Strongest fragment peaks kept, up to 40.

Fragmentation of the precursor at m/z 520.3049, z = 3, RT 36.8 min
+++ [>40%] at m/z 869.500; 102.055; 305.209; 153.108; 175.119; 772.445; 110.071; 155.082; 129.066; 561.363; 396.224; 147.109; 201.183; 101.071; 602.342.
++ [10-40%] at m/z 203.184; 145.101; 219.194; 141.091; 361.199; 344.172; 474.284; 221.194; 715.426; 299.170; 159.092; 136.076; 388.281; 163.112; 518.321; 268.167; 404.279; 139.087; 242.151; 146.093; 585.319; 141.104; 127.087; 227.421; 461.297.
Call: AGK[iTRAQ8plex]EPGLQIWR
Reliability: 99%
Modifications: an iTRAQ 8-plex tag on K3 | Molecular formula: C64[13C]7H115N20[15N]O18 | Calculated mass: 1557.8934 Da | Precursor mass error: -0.3 ppm | Explained intensity: 51% | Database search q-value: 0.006 | Measured neutral mass: 1557.893 Da
Identified fragments: 175.119 [y1]; 361.199 [y2]; 474.284 [y3]; 602.342 [y4]; 715.426 [y5]; 772.445 [y6]; 869.500 [y7]; 129.066 [b2]; 561.363 [b3]; 344.172 [y2-NH3]; 585.319 [y4-NH3]; 101.071 [a2]; 268.167 [int. PGL]; 299.170 [int. GLQ]; 396.224 [int. PGLQ]; 102.055 [imm. E]; 159.092 [imm. W]

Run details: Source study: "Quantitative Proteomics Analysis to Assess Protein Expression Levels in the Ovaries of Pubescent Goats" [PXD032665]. This sample is of Capra hircus origin. Sample conditions: strain: Anhui white goat; material: ovary; itraq mix: prepubertal and pubertal ovaries. For digestion, trypsin was used. Tandem mass spectra were obtained on Q Exactive HF.